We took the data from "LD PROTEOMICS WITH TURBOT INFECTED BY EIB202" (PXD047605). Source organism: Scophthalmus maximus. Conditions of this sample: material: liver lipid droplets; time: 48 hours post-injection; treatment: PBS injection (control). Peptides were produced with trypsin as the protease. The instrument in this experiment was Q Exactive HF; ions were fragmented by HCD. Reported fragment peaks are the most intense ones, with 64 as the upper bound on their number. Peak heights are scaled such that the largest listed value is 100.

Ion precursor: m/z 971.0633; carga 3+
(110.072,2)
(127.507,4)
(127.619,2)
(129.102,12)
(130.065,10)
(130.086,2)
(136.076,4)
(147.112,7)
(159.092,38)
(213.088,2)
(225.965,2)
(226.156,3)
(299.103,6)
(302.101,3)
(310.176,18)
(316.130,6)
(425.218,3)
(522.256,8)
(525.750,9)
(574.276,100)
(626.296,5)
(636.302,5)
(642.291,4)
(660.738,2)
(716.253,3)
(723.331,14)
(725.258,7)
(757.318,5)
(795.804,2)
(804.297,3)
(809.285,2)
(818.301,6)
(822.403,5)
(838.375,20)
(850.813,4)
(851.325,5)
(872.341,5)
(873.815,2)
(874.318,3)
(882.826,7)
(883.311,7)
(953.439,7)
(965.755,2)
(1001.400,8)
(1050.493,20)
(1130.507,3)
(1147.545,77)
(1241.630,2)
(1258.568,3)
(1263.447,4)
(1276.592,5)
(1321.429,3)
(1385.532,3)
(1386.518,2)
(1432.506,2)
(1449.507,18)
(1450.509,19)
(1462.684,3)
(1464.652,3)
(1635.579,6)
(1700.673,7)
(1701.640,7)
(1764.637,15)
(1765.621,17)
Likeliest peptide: KPDDWDDEM(ox)DGEWEPPMVSNPDYK - high, 99%
Share of listed intensity explained: 79%
Cleavages seen: 17 of 23
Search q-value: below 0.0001
Observed mass: 2910.168 Da
Order not fixed by the main ion series: K1-P2, D3-W5, E8-D10, P21-D22
Marked peaks:
y10++: 574.276
y10: 1147.545
imm. W: 159.092
y9: 1050.493
b12 isotope: 1450.509
y2: 310.176
b12: 1449.507
b14: 1764.637
y6: 723.331
y1-H2O: 129.102
y9++: 525.750
y4: 522.256
b14++: 882.826
y1: 147.112
b12++: 725.258
y8: 953.439
b13++: 818.301
b13: 1635.579
internal-EW: 316.130
y11: 1276.592
internal-PPMVSN: 626.296
y5: 636.302
b7: 872.341
y7: 822.403
b6: 757.318
b10: 1263.447
b5: 642.291
imm. Y: 136.076
b12-H2O++: 716.253
y12: 1462.684
y11-H2O: 1258.568
y10-NH3: 1130.507
b14-NH3++: 874.318
internal-DGE: 302.101
b2: 226.156
b11++: 660.738
internal-PD: 213.088
b13-H2O++: 809.285
b14-H2O++: 873.815
y1-NH3: 130.086